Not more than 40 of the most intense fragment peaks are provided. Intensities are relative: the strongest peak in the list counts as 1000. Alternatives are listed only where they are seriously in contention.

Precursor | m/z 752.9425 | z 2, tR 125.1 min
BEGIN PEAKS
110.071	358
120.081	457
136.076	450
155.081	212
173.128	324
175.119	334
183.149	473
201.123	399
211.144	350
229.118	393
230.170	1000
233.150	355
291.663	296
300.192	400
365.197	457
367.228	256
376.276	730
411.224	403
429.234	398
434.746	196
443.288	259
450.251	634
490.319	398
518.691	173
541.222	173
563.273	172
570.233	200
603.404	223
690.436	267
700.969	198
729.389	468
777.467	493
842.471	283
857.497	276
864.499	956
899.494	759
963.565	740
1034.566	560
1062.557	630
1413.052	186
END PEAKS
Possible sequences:
#1 SIVELVSSSLNK[TMT6plex] - 0.99
Mods: a TMT 6/10/11-plex tag on K12; Formula: C63[13C]4H118N15[15N]O22; Calculated mass: 1503.8711 Da; Mass error: -0.4 ppm; Matched intensity: 41%; Protein: inorganic diphosphatase (PPA2, A0ABI7ZF46); Position in protein: 315-326; Taxon: Felis catus; Observed mass: 1503.870 Da; Order not fixed by the main ion series: S1-I2
Fragment ions:
ion	m/z
a2	173.128
b2	201.123
tag ion	230.170
b3	300.192
y1	376.276
b4-H2O	411.224
b4	429.234
y2	490.319
y3	603.404
y4	690.436
y5	777.467
y6	864.499
y7	963.565

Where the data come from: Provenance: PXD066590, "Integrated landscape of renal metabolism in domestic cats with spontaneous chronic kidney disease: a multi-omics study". The material is from Felis catus. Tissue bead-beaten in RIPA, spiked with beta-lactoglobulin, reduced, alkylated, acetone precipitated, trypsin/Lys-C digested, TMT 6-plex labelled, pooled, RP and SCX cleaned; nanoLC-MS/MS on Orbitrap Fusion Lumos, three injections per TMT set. Experimental condition: material: kidney medulla. Digested with trypsin. Tandem mass spectra were obtained on Orbitrap Fusion Lumos.